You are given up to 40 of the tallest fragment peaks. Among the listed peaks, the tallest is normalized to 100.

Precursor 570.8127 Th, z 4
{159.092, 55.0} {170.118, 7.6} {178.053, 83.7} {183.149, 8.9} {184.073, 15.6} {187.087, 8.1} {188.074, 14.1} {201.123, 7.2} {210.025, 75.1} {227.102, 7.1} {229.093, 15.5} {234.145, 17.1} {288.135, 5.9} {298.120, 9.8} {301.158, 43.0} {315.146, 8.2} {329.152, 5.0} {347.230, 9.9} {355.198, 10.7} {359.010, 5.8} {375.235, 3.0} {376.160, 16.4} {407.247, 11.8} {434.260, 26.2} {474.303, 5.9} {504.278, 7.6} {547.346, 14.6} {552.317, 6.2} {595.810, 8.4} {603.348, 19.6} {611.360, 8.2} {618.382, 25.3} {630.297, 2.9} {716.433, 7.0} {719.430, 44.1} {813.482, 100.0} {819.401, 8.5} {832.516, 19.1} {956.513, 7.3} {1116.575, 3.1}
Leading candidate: NNFLKDSITTWQITAISLSK (99%)
Chemical formula: C103H166N26O32
Precursor mass error: +2.4 ppm
Intensity explained: 35%
Backbone bonds with an ion: 10 of 19
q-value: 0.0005
Observed mass: 2279.222 Da
Residues whose order the peaks leave open: L4-S7, I8-Q12, S19-K20
Annotation: 234.145 y2 +SK | 347.230 y3 +L | 434.260 y4 +S | 547.346 y5 +I | 618.382 y6 +A | 719.430 y7 +T | 832.516 y8 +I | 229.093 b2 +NN | 376.160 b3 +F | 819.401 b7 | 1116.575 b10-H2O | 504.278 int(FLKD) | 159.092 imm. W

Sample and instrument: Taxonomy: Salmo salar. Conditions of this sample: material: blood plasma. Proteins were subjected to digestion with trypsin. The experiment used Q Exactive as its mass spectrometer.